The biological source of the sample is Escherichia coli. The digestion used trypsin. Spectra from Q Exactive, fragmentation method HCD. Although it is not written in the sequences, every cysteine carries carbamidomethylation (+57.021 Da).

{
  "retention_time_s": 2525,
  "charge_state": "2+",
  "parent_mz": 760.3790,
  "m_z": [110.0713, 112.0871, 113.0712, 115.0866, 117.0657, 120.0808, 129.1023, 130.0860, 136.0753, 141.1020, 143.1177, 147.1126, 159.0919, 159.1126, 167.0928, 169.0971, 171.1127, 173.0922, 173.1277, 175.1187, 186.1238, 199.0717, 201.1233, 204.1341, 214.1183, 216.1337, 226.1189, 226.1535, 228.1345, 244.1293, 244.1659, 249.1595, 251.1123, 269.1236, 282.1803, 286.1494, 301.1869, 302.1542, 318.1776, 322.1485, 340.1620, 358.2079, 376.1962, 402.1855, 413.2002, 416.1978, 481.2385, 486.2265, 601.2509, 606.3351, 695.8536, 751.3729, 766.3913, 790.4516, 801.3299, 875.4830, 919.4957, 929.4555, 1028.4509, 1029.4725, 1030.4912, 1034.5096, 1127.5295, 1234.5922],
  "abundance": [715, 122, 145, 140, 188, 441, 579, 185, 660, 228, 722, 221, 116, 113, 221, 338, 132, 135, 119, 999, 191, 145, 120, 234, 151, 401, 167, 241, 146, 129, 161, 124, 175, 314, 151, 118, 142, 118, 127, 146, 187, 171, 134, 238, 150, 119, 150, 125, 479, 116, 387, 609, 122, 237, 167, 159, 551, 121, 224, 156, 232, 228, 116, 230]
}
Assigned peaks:
112.0871 R-NH3 immonium
120.0808 F immonium
175.1187 y(1)
269.1236 b(2)-NH3
286.1494 b(2)
318.1776 int. VFA
340.1620 b(3)-NH3
376.1962 y(3)-NH3
486.2265 b(4)
601.2509 b(5)
606.3351 y(5)
695.8536 y(12) 2+
751.3729 p-H2O 2+
790.4516 y(7)
801.3299 b(7)
919.4957 y(8)
1028.4509 b(9)
1034.5096 y(9)
1127.5295 b(10)
1234.5922 y(11)
Best hit: ERAEDEAINVFAR
Estimated confidence: confident, 99%
Close rivals: none in contention
Chemical formula: C64H102N20O23; Calculated mass: 1518.7427 Da; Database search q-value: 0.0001; From protein: Protein YhgF (yhgF, P46837); Species: Escherichia coli; Precursor neutral mass: 1518.743 Da; Residues whose order the peaks leave open: A3-E4, F11-A12